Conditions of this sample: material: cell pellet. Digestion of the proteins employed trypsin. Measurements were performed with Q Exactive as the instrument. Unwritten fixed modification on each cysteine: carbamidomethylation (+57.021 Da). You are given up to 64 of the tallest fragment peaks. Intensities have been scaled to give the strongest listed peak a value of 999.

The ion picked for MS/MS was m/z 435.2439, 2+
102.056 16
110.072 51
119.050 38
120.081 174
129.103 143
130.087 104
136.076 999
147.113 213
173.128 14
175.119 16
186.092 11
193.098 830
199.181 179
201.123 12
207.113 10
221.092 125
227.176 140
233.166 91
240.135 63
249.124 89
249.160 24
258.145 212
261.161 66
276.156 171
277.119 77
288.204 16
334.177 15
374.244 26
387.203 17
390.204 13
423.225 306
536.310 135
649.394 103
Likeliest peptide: GYLIFEK
Posterior probability: 0.99
Formula: C43H64N8O11 | Calculated monoisotopic mass: 868.4695 Da | Mass error: +4.4 ppm | Cleavages seen: 5 of 6 | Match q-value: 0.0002 | Precursor neutral mass: 868.473 Da | Stretches of unproven order: G1-Y2
Explained peaks: y1 = 147.11; y2 = 276.16; y3 = 423.23; y4 = 536.31; y5 = 649.39; b2 = 221.09; b3 = 334.18; y1-H2O = 129.10; y1-NH3 = 130.09; y2-H2O = 258.15; a2 = 193.10; int(LI-CO) = 199.18; int(LI) = 227.18; int(IF-CO) = 233.17; int(FE-CO) = 249.12; int(IF) = 261.16; int(FE) = 277.12; int(LIF) = 374.24; int(IFE) = 390.20; imm E = 102.06; imm F = 120.08; imm Y = 136.08